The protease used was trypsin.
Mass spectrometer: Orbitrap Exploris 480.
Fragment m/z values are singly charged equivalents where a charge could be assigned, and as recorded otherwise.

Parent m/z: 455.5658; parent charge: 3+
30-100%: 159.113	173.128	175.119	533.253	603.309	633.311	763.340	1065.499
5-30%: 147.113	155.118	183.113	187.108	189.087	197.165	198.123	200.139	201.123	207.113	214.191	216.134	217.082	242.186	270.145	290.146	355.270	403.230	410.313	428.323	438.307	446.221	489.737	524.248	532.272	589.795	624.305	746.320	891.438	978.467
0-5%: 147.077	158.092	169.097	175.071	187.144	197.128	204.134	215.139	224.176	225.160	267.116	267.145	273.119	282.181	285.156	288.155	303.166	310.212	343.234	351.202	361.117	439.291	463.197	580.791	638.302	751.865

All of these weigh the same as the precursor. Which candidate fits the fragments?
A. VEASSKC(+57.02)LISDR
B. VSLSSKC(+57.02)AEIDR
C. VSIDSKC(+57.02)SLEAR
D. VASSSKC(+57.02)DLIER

B

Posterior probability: 0.99
Explained peaks:
- y6, 763.34
- int SL-CO, 173.13
- y11++, 633.31
- y9++, 533.25
- y1, 175.12
- a2, 159.11
- y5, 603.31
- y9, 1065.50
- b2, 187.11
- y10++, 589.80
- int SL, 201.12
- y8++, 489.74
- y8, 978.47
- int SK, 216.13
- y7, 891.44
- y7++, 446.22
- y3, 403.23
- y4, 532.27
- y11-H2O++, 624.31
- int SL-H2O, 183.11
- int SLS-H2O, 270.15
- y6-NH3, 746.32
- y2, 290.15
- int SK-H2O, 198.12
- y9-H2O++, 524.25
- int SSK, 303.17
- y10-H2O++, 580.79
- b2-H2O, 169.10
- int SSKC(+57.02), 463.20
- int SLS, 288.16
- y2-NH3, 273.12
- int C(+57.02)AE, 361.12
- int SS-CO, 147.08
- y1-NH3, 158.09
- b3-H2O, 282.18
- int SSK-H2O, 285.16
- int SS, 175.07